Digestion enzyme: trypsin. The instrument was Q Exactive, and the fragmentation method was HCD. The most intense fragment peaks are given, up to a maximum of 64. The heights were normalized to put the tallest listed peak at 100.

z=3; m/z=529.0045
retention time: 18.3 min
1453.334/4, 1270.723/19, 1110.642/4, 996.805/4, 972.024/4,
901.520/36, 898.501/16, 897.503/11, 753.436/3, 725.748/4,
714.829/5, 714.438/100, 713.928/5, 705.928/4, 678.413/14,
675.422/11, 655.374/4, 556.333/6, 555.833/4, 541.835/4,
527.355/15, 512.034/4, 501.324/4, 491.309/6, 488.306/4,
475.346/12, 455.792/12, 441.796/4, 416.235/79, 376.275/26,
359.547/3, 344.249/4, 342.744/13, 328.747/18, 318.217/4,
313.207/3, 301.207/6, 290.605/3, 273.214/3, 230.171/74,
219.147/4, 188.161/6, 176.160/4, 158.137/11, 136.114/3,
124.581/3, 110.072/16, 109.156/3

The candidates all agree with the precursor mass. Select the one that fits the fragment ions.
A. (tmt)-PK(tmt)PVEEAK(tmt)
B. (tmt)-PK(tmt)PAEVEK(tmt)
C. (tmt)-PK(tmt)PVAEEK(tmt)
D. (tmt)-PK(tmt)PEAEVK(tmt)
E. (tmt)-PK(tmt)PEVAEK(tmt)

D
b and y ions with a match: 3 for A, 4 for B, 3 for C, 9 for D and 5 for E.

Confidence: confident
Fragment annotation: 230.171 -> tag ion, 342.744 -> b2++, 376.275 -> y1+, 455.792 -> b4++, 475.346 -> y2+, 491.309 -> b5++, 555.833 -> b6++, 675.422 -> y4+, 901.520 -> y6+, 1110.642 -> b6+